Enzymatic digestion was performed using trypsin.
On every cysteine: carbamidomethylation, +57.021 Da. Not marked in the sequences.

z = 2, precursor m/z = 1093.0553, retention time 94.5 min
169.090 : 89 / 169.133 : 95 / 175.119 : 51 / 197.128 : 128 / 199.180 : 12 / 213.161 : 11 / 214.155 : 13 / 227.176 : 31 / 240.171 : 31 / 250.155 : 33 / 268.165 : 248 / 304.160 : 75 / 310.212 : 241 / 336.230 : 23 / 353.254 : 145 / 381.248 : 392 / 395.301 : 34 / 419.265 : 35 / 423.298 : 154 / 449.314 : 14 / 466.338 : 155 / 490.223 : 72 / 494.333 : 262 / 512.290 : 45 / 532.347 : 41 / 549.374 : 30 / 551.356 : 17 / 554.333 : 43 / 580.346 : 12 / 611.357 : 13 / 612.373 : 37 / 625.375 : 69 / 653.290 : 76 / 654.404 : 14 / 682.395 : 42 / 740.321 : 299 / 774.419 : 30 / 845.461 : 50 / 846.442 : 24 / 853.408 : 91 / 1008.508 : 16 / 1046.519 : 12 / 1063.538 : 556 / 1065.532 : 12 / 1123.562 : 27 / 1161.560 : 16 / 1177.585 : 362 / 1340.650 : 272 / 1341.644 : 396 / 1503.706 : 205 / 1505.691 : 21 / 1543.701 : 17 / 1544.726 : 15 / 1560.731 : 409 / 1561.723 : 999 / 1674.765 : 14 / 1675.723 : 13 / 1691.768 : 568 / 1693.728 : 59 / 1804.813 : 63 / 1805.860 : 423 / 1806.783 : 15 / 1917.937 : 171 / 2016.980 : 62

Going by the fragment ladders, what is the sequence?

Precursor m/z 1093.0553 at 2+ works out to 2184.096 Da neutral mass.

y ions in order from the C-terminus, measured from water plus a proton (19.018):
y1 175.119: +156.101 = R
y2 304.160: +129.041 = E
y? 490.223: +186.063 = a gap that may be W, or A + D, or E + G (this step gives no order)
y? 653.290: +163.067 = Y
y? 740.321: +87.031 = S
y? 853.408: +113.087 = L/I
y? 1063.538: +210.130 = a gap that may be L/I + P (this step gives no order)
y? 1177.585: +114.047 = N
y? 1340.650: +163.065 = Y
y? 1503.706: +163.056 = Y
y? 1560.731: +57.025 = G
y? 1691.768: +131.037 = M
y? 1917.937: +226.169 = perhaps L/I + L/I
MH+ - last y ion: 267.17 = an unassigned stretch

Starting from a proton (1.007), the b series reads from the N-terminus:
b? 268.165: +267.158 = an unassigned stretch
b? 381.248: +113.083 = L/I
b? 494.333: +113.085 = L/I
b? 625.375: +131.042 = M
b? 682.395: +57.020 = G
b? 845.461: +163.066 = Y
b? 1008.508: +163.047 = Y

These singly charged ions give only part of the sequence: [gap 267.158]LLMGYYN[gap 210.130]LSY[gap 186.063]ER. L stands for leucine or isoleucine, which have the same mass.

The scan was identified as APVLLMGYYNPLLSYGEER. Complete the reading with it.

Gap 267.158 -> APV (267.158)
Gap 210.130 -> PL (210.137)
Gap 186.063 -> GE (186.064)
The whole peptide comes to 2184.093 Da, against 2184.096 measured.

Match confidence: confident, 99%
Fragment ions: internal PV-CO at 169.133, y1 at 175.119, internal PV at 197.128, internal LL-CO at 199.180, internal VL at 213.161, internal LL at 227.176, a3 at 240.171, b3-H2O at 250.155, b3 at 268.165, y2 at 304.160, internal PVL at 310.212, a4 at 353.254, b4 at 381.248, internal PVLL at 423.298, a5 at 466.338, y4 at 490.223, b5 at 494.333, internal PVLLM at 554.333, internal PVLLMG at 611.357, b6 at 625.375, y5 at 653.290, a7 at 654.404, b7 at 682.395, y6 at 740.321, b8 at 845.461, y7 at 853.408, b9 at 1008.508, y9-NH3 at 1046.519, y9 at 1063.538, y10 at 1177.585, y11 at 1340.650, y11 isotope at 1341.644, y12 at 1503.706, y13-NH3 at 1543.701, y13 at 1560.731, y14-NH3 at 1674.765, y14 at 1691.768, y16 at 1917.937